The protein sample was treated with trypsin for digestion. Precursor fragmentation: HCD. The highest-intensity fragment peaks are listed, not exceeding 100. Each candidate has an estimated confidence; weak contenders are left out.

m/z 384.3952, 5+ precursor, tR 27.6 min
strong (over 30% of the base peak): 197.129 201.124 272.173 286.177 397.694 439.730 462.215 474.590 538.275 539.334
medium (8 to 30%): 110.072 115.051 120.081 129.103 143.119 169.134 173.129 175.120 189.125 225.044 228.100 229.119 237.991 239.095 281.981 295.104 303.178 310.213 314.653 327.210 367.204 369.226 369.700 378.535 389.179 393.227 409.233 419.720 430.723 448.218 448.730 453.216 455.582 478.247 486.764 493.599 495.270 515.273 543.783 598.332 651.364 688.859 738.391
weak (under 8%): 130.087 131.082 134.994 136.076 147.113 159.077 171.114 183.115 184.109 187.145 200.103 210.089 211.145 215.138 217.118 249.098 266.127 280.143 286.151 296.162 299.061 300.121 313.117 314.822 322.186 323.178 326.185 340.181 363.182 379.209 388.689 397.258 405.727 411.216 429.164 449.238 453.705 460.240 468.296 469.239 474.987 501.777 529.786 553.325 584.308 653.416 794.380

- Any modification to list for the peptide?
  Modifications to report: none.

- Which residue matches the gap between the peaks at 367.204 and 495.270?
  Peak-to-peak difference 128.066; matches glutamine (Q), residue mass 128.059.

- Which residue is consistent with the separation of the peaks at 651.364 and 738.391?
  The gap equals 87.027 and corresponds to serine (S), which has a residue mass of 87.032.

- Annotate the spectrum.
  - 110.072: H immonium
- 175.120: y1+
- 184.109: b3++
- 272.173: y2+
- 300.121: int(PSD)
- 326.185: y5++
- 340.181: b6++
- 367.204: b3+
- 369.700: y6++
- 388.689: b7-H2O++
- 389.179: b7-NH3++
- 397.694: b7++
- 409.233: y3+
- 411.216: y7-H2O++
- 429.164: int(PSDE)
- 439.730: y8-H2O++
- 448.730: y8++
- 453.216: b8-H2O++
- 453.705: b8-NH3++
- 462.215: b8++
- 478.247: b4-NH3+
- 495.270: b4+
- 538.275: y4+
- 651.364: y5+
- 738.391: y6+
- 794.380: b7+

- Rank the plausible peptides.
  KTHQPSDEVGTSIEHPR (0.99)

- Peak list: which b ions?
  b3, b4, b6, b7 and b8.

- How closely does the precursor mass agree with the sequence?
  theoretical_mz=384.3941; error=+2.9 ppm.

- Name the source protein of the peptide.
  Ribonucleases P/MRP protein subunit POP1 (POP1, Q99575), residues 751 to 767.